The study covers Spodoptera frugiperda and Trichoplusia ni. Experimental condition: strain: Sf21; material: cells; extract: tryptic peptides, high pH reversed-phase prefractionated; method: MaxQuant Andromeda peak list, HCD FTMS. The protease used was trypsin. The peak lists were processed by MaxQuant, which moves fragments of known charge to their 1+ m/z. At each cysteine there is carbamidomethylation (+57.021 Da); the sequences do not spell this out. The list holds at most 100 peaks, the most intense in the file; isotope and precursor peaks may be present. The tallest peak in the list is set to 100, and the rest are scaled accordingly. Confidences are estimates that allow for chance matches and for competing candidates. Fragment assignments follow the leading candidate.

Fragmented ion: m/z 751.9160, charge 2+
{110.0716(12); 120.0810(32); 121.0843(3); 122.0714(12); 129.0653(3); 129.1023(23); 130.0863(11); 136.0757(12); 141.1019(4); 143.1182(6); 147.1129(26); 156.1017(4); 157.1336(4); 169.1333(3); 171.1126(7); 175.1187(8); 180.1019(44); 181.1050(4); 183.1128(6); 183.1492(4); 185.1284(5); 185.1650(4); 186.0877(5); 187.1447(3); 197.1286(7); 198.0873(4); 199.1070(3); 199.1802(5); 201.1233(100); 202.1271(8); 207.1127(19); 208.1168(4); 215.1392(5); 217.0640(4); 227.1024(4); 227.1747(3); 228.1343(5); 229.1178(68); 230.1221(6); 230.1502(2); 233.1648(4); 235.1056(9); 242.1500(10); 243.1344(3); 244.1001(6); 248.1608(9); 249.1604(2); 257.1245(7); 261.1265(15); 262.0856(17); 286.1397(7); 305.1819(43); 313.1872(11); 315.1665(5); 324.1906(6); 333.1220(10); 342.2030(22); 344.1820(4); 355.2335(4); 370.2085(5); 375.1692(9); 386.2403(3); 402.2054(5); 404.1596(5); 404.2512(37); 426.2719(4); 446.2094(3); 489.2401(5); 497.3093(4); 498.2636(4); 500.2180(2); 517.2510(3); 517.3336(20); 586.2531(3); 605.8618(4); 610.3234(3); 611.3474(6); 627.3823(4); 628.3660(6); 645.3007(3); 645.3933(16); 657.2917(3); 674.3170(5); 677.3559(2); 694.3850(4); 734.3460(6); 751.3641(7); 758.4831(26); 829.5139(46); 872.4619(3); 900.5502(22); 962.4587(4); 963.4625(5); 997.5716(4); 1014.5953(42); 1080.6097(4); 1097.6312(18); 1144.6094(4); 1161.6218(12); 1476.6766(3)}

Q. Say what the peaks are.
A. 147.1129 [y1 +K]; 248.1608 [y2 +T]; 305.1819 [y3 +G]; 404.2512 [y4 +V]; 517.3336 [y5 +I]; 645.3933 [y6 +Q]; 758.4831 [y7 +L]; 829.5139 [y8 +A]; 900.5502 [y9 +A]; 1014.5953 [y10 +N]; 1161.6218 [y11 +M[+15.9949]]; 229.1178 [b2 +DI]; 342.2030 [b3 +I]; 489.2401 [b4 +M[+15.9949]]; 674.3170 [b6 +NA]; 129.1023 [y1-H2O]; 130.0863 [y1-NH3]; 230.1502 [y2-H2O]; 386.2403 [y4-H2O]; 627.3823 [y6-H2O]; 628.3660 [y6-NH3]; 997.5716 [y10-NH3]; 1097.6312 [y11-CH4SO]; 1144.6094 [y11-NH3]; 324.1906 [b3-H2O]; 586.2531 [b5-NH3]; 610.3234 [b6-CH4SO]; 657.2917 [b6-NH3]; 201.1233 [a2]; 157.1336 [int AL-CO]; 185.1284 [int AL]; 186.0877 [int NA]; 199.1802 [int II-CO]; 227.1747 [int II]; 242.1500 [int LQ]; 257.1245 [int NAA]; 261.1265 [int IM[+15.9949]]; 262.0856 [int M[+15.9949]N]; 313.1872 [int ALQ]; 333.1220 [int M[+15.9949]NA]; 355.2335 [int LQI]; 370.2085 [int NAAL]; 375.1692 [int IM[+15.9949]N]; 404.1596 [int M[+15.9949]NAA]; 426.2719 [int ALQI]; 446.2094 [int IM[+15.9949]NA]; 202.1271 [a2 isotope]; 230.1221 [b2 isotope]

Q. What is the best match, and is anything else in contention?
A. DIIM[+15.9949]NAALQIVGTK, 99%